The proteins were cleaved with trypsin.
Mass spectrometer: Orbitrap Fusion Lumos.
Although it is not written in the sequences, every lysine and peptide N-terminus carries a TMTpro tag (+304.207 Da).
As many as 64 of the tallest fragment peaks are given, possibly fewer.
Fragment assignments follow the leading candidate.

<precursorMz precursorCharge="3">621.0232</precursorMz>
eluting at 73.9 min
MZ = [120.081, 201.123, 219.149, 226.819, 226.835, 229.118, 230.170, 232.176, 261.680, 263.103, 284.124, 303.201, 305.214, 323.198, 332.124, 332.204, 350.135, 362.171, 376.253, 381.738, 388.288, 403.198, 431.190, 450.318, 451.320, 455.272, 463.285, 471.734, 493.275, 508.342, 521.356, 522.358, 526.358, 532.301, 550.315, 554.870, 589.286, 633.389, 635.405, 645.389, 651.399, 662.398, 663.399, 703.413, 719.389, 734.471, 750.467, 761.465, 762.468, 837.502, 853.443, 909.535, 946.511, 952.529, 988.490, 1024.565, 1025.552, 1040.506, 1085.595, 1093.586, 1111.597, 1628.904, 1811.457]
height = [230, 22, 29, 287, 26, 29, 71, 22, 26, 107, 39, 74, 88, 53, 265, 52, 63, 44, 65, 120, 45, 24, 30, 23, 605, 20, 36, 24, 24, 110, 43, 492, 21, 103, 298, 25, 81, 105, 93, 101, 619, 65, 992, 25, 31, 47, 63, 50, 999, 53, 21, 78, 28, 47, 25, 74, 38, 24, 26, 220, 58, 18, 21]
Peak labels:
mz,ion
451.320,y1 +K
522.358,y2 +A
261.680,y2^2
651.399,y3 +E
750.467,y4 +V
837.502,y5 +S
952.529,y6 +D
376.253,b1 +A
463.285,b2 +S
550.315,b3 +S
663.399,b4 +L
762.468,b5 +V
909.535,b6 +F
1024.565,b7 +D
1111.597,b8 +S
633.389,y3-18
532.301,b3-18
645.389,b4-18
1093.586,b8-18
635.405,a4
734.471,a5
201.123,internal SL
229.118,internal VE
263.103,internal FD
332.124,internal FDS-18
350.135,internal FDS
362.171,internal VFD
120.081,imm F
305.214,tag ion
Top hit: ASSLVFDSVEAK, probability 99%
PTMs: only the fixed ones
Molecular formula: C71[13C]14H139N15[15N]4O26
Calculated mass: 1860.0490 Da
Precursor mass error: -0.6 ppm
Explained intensity: 79%
Cleavages seen: 11 of 11
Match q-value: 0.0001